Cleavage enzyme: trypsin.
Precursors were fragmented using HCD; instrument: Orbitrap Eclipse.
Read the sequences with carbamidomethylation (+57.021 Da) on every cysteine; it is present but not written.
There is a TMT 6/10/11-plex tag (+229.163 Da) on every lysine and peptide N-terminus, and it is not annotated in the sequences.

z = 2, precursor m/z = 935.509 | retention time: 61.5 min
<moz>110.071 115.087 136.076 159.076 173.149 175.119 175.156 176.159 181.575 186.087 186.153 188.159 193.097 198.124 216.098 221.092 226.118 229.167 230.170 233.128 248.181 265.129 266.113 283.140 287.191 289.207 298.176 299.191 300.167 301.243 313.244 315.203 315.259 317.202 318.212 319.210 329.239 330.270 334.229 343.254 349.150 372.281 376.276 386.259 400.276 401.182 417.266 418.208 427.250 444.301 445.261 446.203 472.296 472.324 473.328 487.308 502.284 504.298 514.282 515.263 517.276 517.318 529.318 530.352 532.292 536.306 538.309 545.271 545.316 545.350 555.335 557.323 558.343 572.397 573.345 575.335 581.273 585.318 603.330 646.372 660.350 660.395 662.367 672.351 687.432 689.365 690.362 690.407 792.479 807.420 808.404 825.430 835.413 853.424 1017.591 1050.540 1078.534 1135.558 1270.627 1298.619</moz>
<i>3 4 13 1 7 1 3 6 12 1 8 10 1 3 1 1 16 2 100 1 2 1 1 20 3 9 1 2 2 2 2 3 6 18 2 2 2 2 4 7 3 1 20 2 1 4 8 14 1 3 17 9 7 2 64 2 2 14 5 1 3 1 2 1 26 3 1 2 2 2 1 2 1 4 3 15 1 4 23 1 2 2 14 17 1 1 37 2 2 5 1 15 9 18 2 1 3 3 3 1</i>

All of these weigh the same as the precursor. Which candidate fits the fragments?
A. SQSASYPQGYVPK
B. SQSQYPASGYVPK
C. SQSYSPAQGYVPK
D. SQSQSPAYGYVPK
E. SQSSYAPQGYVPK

SQSASYPQGYVPK, choice A.

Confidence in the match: 99%
What each peak is: 230.170 intact tag, 473.328 y2, 690.362 b5, 532.292 b3, 603.330 b4, 376.276 y1, 283.140 int PQG, 317.202 b1, 853.424 b6, 445.261 b2, 672.351 b5-18, 226.118 int PQ, 825.430 a6, 575.335 a4, 504.298 a3, 662.367 a5, 136.076 imm(Y), 289.207 a1, 446.203 int YPQG, 835.413 b6-18, 417.266 a2, 514.282 b3-18, 572.397 y3, 585.318 b4-18, 198.124 int PQ-28, 1135.558 b9, 349.150 int QGY, 1078.534 b8, 1270.627 a10, 1017.591 y7, 545.271 int PQGYV, 792.479 y5, 427.250 b2-18, 193.097 int GY-28, 1050.540 a8, 221.092 int GY, 515.263 b3-17, 186.087 int QG, 216.098 int QS, 1298.619 b10, 159.076 int SA